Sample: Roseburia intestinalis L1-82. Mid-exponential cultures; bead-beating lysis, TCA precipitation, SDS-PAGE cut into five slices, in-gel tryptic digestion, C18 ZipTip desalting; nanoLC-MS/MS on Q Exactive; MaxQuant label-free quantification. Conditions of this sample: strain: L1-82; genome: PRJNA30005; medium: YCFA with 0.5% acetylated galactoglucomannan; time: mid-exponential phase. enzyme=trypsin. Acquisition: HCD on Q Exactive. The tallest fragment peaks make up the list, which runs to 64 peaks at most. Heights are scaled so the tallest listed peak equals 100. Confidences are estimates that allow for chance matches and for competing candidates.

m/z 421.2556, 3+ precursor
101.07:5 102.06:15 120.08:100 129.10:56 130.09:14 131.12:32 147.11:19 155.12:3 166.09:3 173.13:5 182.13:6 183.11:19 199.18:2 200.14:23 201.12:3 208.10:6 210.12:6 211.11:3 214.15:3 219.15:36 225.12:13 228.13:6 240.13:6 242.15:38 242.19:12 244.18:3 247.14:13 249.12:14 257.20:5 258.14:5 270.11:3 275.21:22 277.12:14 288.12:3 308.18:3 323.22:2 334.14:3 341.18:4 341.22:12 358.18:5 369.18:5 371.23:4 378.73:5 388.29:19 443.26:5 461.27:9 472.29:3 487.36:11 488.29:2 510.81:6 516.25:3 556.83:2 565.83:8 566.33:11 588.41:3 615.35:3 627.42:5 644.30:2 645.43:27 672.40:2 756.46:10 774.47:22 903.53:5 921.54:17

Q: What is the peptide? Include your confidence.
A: IQVFEGTVLKK [confident, 99%]

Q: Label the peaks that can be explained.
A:
101.07,Q immonium
102.06,E immonium
120.08,F immonium
129.10,y1-H2O
130.09,y1-NH3
147.11,y1
173.13,internal TV-CO
183.11,internal TV-H2O
200.14,internal QV-CO
201.12,internal TV
214.15,a2
219.15,internal VF-CO
225.12,b2-NH3
228.13,internal QV
240.13,internal GTV-H2O
242.15,b2
242.19,internal LK
244.18,y4++
247.14,internal VF
249.12,internal FE-CO
257.20,y2-H2O
258.14,internal GTV
270.11,internal EGT-H2O
275.21,y2
277.12,internal FE
288.12,internal EGT
323.22,y6++
334.14,internal FEG
341.22,b3
371.23,internal GTVL
378.73,y7-H2O++
388.29,y3
461.27,y8++
487.36,y4
488.29,b4
510.81,y9++
565.83,y10-H2O++
566.33,y10-NH3++
588.41,y5
627.42,y6-H2O
645.43,y6
756.46,y7-H2O
774.47,y7
903.53,y8-H2O
921.54,y8

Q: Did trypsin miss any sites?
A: missed=1; after K10.

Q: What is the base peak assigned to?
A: The signal at m/z 120.08 corresponds to F immonium, namely the immonium ion of phenylalanine.

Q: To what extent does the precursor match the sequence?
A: Compared with the calculated m/z (421.2553), the error amounts to +0.6 ppm.

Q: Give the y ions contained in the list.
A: y1, y2, y3, y4, y5, y6, y7, y8 and y9.